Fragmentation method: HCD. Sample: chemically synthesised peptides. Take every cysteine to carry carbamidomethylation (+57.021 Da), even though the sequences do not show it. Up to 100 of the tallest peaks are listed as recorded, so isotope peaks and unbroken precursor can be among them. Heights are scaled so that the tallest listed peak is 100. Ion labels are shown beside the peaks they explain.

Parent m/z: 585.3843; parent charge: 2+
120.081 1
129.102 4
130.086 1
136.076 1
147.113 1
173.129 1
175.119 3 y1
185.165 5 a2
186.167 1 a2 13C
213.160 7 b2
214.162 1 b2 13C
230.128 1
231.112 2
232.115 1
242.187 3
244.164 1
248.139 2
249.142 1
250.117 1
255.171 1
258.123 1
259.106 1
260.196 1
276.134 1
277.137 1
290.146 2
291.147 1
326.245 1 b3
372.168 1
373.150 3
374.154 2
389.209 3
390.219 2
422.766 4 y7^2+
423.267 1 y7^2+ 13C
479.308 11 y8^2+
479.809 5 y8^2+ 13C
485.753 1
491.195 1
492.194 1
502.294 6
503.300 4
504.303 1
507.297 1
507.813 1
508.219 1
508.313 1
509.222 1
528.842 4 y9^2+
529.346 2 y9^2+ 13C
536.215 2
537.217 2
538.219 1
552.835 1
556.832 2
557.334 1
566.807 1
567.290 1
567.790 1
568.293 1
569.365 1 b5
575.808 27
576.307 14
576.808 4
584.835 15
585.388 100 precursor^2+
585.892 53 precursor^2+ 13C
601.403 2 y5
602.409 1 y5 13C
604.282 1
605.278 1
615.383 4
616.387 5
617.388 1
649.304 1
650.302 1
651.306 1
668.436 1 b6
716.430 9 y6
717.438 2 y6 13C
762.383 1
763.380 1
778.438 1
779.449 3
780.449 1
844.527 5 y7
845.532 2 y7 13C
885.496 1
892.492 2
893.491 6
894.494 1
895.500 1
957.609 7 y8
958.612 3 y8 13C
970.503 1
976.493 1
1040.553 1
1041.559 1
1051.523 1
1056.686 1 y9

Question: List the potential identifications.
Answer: IVLKDVITLR
Confidence: 99%

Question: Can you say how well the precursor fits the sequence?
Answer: Taking 585.3844 as the calculated m/z, the error equals -0.3 ppm.